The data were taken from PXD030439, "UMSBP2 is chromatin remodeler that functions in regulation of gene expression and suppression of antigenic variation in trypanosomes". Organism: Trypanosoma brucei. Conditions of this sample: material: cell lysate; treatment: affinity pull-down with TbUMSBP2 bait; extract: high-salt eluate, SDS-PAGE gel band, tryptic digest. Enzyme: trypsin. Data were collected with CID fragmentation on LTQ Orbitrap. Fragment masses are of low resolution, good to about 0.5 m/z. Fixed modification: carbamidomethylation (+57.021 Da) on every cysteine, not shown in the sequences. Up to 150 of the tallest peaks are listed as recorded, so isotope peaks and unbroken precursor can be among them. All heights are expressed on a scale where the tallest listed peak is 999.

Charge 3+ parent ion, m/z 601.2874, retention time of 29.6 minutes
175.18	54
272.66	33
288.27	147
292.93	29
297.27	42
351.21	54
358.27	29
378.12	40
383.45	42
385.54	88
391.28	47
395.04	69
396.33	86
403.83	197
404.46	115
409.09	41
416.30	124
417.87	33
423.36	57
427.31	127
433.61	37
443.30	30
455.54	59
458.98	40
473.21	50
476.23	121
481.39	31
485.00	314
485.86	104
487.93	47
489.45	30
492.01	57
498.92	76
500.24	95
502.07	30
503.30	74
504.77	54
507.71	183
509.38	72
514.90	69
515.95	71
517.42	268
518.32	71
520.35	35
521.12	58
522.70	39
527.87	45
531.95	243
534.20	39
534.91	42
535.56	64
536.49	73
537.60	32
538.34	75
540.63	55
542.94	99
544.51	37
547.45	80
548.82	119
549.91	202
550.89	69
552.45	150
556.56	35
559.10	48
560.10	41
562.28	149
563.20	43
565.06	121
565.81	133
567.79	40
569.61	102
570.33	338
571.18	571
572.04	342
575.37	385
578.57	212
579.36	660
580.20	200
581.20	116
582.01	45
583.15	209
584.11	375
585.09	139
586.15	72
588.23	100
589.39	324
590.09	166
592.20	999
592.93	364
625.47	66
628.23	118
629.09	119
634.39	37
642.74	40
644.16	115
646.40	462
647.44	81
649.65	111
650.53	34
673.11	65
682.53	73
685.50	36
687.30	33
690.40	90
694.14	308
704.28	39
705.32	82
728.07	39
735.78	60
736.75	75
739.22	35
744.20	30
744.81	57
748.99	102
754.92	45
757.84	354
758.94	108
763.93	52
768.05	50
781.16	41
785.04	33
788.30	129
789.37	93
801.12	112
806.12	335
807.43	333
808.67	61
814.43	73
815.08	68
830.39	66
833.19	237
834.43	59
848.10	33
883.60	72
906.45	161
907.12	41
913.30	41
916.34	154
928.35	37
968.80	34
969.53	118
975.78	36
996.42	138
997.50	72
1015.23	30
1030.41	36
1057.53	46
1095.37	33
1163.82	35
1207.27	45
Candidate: ADKFLEEYCETQLR (prob. 99%)
Modified residues: only the fixed ones; Intensity explained: 21%; Bond coverage: 9 of 13; Protein match: glycine--tRNA ligase (Tb11.01.1400, Q383W5); Position in protein: 107-120; Organism: Trypanosoma brucei; Precursor neutral mass: 1800.840 Da; Order taken from the database: A1-L5
Identified fragments: y1 175.18 | y2 288.27 | y3 416.30 | y4 517.42 | y5 646.40 | y6++ 403.83 | y7 969.53 | y7++ 485.00 | y8++ 549.91 | b5 575.37 | b8 996.42 | b11++ 694.14 | b12++ 757.84 | y4-NH3 500.24 | b12-H2O++ 748.99 | y4 13C 518.32 | y5 13C 647.44 | b8 13C 997.50